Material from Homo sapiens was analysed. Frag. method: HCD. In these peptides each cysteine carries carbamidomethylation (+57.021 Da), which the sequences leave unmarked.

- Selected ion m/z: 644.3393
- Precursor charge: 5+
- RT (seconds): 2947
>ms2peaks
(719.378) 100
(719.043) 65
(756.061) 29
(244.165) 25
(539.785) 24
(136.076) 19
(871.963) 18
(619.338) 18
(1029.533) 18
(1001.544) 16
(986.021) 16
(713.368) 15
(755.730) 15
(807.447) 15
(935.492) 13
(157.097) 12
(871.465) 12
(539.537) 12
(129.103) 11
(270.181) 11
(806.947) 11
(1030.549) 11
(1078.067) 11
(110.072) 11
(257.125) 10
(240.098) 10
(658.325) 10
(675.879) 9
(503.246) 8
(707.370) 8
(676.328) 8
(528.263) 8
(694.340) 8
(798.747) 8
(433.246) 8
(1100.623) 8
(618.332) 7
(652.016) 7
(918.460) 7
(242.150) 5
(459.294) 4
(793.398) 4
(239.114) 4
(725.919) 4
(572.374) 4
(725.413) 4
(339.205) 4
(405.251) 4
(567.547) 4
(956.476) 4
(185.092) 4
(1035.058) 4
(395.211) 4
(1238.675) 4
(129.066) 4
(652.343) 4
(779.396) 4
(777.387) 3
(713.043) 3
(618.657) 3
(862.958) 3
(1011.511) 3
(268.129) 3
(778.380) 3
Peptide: VGIYSSSLQQPSTQEYVLHVYEHLSKPK
Confidence: 99%
Molecular formula: C146H225N37O45 | Calculated mass: 3216.6455 Da | Cleavages seen: 18 of 27 | Source protein: SLAM family member 7 (SLAMF7, Q9NQ25) | Position in protein: 105-132 | Measured neutral mass: 3216.660 Da | Stretches of unproven order: V1-G2, L8-Q9, T13-Q14, Y21-H23, S25-K26, P27-K28
Annotated peaks:
immonium H	110.072
a2	129.103
immonium Y	136.076
b2	157.097
PS internal	185.092
LQ internal	242.150
y2	244.165
QQ internal	257.125
b3	270.181
a4	405.251
b4	433.246
y4	459.294
y5	572.374
y10^2	619.338
y11^2	675.879
b7-18	676.328
b7	694.340
y18^3	719.043
y18^3 isotope	719.378
y12^2	725.413
y12^2 isotope	725.919
y13^2	806.947
y13^2 isotope	807.447
y14-17^2	862.958
y14^2	871.465
y14^2 isotope	871.963
b9-17	918.460
b9	935.492
y16^2	986.021
y8	1001.544
y17^2	1029.533
y18^2	1078.067
y9	1100.623